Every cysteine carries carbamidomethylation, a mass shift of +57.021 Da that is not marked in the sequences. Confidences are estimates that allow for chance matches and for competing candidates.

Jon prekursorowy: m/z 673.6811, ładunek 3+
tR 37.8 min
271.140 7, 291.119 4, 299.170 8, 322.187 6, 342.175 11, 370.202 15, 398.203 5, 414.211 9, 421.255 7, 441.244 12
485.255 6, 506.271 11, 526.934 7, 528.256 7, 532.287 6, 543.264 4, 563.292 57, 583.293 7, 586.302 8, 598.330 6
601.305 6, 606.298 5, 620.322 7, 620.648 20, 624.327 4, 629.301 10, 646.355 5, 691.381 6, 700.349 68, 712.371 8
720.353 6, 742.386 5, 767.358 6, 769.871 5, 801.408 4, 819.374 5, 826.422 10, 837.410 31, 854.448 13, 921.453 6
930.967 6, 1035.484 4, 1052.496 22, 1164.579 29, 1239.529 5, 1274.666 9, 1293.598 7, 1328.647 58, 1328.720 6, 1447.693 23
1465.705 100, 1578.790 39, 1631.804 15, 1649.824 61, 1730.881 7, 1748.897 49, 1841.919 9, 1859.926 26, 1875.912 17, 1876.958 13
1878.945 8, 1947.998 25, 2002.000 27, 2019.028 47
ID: AAQVALHYLNTHHGSPFR
Match confidence: almost certain
Close rivals: none close
Mods: none | Theoretical neutral mass: 2018.0235 Da | Matched intensity: 72% | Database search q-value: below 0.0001 | Neutral mass: 2018.021 Da | Residues whose order the peaks leave open: N10-T11, S15-P16, F17-R18
What each peak is: 271.140 -> b3+ | 299.170 -> int(AQV) | 322.187 -> y2+ | 414.211 -> int(LHY) | 421.255 -> int(VALH) | 441.244 -> b5+ | 506.271 -> y4+ | 528.256 -> int(HYLN) | 532.287 -> b10-H2O++ | 563.292 -> y5+ | 583.293 -> y10++ | 691.381 -> b7+ | 700.349 -> y6+ | 720.353 -> b13-NH3++ | 837.410 -> y7+ | 854.448 -> b8+ | 1035.484 -> y9-NH3+ | 1052.496 -> y9+ | 1328.647 -> y11+ | 1447.693 -> y12-H2O+ | 1465.705 -> y12+ | 1578.790 -> y13+ | 1631.804 -> y14-H2O+ | 1649.824 -> y14+ | 1730.881 -> y15-H2O+ | 1748.897 -> y15+ | 1859.926 -> y16-NH3+ | 1876.958 -> y16+ | 1947.998 -> y17+ | 2019.028 -> precursor+

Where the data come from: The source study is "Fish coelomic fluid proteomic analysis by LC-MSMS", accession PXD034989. Peptides were generated by digestion with trypsin. What were the spectra measured on? timsTOF Pro.